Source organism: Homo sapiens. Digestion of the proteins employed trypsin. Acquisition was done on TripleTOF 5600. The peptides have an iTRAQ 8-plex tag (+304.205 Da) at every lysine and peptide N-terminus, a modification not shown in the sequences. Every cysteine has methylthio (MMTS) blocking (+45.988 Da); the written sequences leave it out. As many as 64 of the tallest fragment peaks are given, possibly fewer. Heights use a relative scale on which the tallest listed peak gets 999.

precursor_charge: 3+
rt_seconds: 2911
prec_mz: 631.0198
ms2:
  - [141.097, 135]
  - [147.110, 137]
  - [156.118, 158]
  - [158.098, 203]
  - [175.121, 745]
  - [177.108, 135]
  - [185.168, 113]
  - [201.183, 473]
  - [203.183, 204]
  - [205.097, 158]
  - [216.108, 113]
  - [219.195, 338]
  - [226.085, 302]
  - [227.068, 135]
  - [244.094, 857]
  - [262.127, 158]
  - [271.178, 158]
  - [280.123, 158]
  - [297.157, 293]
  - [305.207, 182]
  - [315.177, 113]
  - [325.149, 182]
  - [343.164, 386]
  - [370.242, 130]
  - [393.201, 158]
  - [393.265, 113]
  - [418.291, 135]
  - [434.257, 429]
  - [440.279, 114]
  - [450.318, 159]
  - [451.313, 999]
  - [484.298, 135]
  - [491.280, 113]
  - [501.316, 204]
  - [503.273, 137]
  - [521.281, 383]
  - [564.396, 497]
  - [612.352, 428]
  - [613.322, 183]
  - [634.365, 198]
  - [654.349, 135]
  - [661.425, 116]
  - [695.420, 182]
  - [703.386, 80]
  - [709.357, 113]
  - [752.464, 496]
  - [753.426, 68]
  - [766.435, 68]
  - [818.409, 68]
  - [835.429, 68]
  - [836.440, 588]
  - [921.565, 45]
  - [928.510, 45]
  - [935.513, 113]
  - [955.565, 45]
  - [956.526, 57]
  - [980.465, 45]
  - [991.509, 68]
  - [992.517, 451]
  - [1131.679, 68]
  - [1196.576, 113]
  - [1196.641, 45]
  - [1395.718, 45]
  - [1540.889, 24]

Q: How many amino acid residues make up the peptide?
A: Peptide length = 12 residues.

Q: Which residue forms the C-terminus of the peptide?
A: Lysine, i.e. K.

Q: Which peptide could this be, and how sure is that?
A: {"ESISDVGFGMLK": 0.99}

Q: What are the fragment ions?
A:
451.31  y1
836.44  b5
564.40  y2
752.46  y4
992.52  b7
434.26  b1
521.28  b2
634.37  b3
503.27  b2-H2O
935.51  b6
703.39  b4-H2O
818.41  b5-H2O

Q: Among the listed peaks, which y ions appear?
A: y1, y2 and y4.